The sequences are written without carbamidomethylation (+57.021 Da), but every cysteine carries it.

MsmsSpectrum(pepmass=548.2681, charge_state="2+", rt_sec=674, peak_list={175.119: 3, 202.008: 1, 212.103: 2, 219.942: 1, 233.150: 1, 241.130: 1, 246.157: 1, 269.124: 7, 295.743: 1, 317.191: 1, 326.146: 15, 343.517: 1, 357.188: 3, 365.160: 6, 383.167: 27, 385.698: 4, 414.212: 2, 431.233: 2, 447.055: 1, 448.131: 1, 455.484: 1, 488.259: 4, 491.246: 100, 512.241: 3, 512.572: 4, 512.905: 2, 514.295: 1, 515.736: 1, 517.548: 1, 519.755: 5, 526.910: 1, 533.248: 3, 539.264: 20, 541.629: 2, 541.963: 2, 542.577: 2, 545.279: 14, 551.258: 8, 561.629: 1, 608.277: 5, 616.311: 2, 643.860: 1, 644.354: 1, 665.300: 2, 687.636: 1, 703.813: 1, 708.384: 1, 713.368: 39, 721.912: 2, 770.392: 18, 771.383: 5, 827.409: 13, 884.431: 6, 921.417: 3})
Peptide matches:
1. GGPGGGPAGGGGAAR: 0.99
Matched intensity: 88%
Bond coverage: 13 of 14
Measured neutral mass: 1094.522 Da
Residues the ladder does not order: none
Fragment annotation:
mz,ion
491.246,y13²⁺
713.368,y9
383.167,b6
539.264,p-H2O²⁺
770.392,y10
326.146,b5
545.279,y7
827.409,y11
551.258,b8
269.124,b4
884.431,y12
365.160,b6-H2O
519.755,y14²⁺
608.277,b9
488.259,y6
385.698,y10²⁺
533.248,b8-H2O
357.188,y9²⁺
175.119,y1
921.417,b14
616.311,y8
212.103,b3
431.233,y5
414.212,y11²⁺
665.300,b10
241.130,a4
317.191,y3
246.157,y2

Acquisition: Conditions of this sample: run type: standard. The method of fragmentation was HCD. Source: synthetic peptides.